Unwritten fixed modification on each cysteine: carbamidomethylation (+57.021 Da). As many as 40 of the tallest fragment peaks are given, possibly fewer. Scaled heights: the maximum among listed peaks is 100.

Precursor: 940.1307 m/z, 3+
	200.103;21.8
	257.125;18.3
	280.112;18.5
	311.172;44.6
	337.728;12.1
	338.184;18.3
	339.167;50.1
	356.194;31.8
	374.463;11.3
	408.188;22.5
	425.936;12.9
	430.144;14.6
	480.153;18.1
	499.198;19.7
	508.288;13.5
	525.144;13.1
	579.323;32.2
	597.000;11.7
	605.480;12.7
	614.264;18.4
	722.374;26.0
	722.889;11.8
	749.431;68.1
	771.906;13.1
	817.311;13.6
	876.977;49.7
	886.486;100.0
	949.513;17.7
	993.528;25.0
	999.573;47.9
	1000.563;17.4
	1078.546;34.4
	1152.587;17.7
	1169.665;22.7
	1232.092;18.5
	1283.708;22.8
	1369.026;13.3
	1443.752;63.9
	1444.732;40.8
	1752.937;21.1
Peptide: QAGVCFGDSGSPLVCNGLIHGIASFVR (0.99)
PTMs: only the fixed ones
Molecular formula: C122H192N36O37S2
Monoisotopic mass: 2817.3691 Da
Precursor error: +0.4 ppm
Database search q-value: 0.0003
Protein: Neutrophil elastase (ELANE, P08246)
Taxon: Homo sapiens
Residues whose order the peaks leave open: Q1-A2, C5-F6, G7-S11, P12-L13, G17-L18, G21-I22, S24-R27
Annotated peaks:
200.103 b2
257.125 b3
338.184 b4-H2O
339.167 b4-NH3
356.194 b4
480.153 CFGD internal
499.198 b5-NH3
508.288 y4
579.323 y5
722.374 y13²⁺
749.431 y7
771.906 y14²⁺
876.977 y16²⁺
886.486 y8
999.573 y9
1078.546 y21²⁺
1169.665 y11
1232.092 y23²⁺
1283.708 y12
1443.752 y13
1752.937 y16

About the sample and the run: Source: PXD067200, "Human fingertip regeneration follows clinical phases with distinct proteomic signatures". Sample source (organism): Homo sapiens. Sample details: material: wound fluid; clinical group: fingertip amputation wound; treatment: silicone finger cap. Enzymatic digestion was performed using trypsin. Data were collected on Q Exactive HF.